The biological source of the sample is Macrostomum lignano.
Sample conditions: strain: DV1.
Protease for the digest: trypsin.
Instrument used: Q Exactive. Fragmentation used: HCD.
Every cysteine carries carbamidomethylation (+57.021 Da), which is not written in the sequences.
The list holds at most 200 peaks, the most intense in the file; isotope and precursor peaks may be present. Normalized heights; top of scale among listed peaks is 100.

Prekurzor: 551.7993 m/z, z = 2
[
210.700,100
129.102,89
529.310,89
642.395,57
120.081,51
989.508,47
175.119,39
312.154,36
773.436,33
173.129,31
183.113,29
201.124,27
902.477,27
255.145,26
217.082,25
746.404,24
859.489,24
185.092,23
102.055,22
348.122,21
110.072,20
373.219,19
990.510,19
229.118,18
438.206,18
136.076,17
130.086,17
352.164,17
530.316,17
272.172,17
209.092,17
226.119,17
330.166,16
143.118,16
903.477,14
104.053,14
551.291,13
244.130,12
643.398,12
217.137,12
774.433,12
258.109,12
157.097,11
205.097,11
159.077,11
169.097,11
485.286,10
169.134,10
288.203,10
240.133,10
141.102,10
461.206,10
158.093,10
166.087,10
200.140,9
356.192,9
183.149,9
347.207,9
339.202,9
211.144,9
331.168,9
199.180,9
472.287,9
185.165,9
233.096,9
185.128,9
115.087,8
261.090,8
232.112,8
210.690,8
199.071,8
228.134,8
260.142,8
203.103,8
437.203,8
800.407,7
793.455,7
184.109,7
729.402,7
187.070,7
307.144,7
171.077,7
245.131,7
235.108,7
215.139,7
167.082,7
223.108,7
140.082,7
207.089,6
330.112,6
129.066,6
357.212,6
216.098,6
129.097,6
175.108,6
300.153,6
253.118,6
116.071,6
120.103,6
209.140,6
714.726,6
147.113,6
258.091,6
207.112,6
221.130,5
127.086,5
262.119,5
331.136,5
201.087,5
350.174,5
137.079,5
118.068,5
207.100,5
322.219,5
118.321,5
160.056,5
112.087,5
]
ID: ISEMLGVTPR (99%)
Formula: C47H83N13O15S
Precursor error: -1.1 ppm
Bonds covered: 9 of 9
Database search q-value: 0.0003
Order not shown by the fragments: none
Peak annotations: 102.055 is E immonium | 104.053 is M immonium | 112.087 is R-NH3 immonium | 158.093 is y1-NH3+ | 173.129 is a2+ | 175.119 is y1+ | 183.113 is b2-H2O+ | 201.124 is b2+ | 255.145 is y2-NH3+ | 272.172 is y2+ | 312.154 is b3-H2O+ | 330.112 is internal SEM-H2O | 330.166 is b3+ | 348.122 is internal SEM | 356.192 is y3-NH3+ | 373.219 is y3+ | 461.206 is b4+ | 472.287 is y4+ | 529.310 is y5+ | 530.316 is y5+ 13C | 642.395 is y6+ | 643.398 is y6+ 13C | 773.436 is y7+ | 774.433 is y7+ 13C | 902.477 is y8+ | 903.477 is y8+ 13C | 989.508 is y9+ | 990.510 is y9+ 13C